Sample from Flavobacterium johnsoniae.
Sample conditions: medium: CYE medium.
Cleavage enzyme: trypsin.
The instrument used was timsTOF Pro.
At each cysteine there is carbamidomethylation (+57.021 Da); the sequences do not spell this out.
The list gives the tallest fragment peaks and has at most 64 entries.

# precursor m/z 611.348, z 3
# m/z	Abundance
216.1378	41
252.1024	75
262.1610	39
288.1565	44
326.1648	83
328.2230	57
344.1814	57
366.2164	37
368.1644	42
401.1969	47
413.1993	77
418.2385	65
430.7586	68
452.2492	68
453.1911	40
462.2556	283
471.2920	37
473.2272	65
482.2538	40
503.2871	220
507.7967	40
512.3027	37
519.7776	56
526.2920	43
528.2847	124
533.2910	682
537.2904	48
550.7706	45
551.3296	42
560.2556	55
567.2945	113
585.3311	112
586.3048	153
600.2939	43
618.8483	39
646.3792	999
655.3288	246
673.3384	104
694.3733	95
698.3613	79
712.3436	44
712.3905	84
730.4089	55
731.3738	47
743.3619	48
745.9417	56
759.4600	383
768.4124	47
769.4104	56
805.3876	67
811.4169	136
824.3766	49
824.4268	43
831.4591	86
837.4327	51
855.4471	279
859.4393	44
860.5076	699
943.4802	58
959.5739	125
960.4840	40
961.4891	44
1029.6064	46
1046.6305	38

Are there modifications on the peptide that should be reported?
None to report.

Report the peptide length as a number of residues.
Residue count: 17.

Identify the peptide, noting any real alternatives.
LTEIESLSVTLLAESVK
Reliability: very strong
Lower-ranked matches: none in contention

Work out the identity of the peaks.
int(SLS) 288.16; int(TLL) 328.22; b3 344.18; y8^2 430.76; y4 462.26; y9-H2O^2 471.29; int(TEIE) 473.23; y5 533.29; b5 586.30; y6 646.38; b6-H2O 655.33; b6 673.34; y7 759.46; b7-H2O 768.41; b8-H2O 855.45; y8 860.51; y9 959.57

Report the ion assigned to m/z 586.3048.
m/z 586.3048 = b5; the first 5 residues (LTEIE), charge 1+.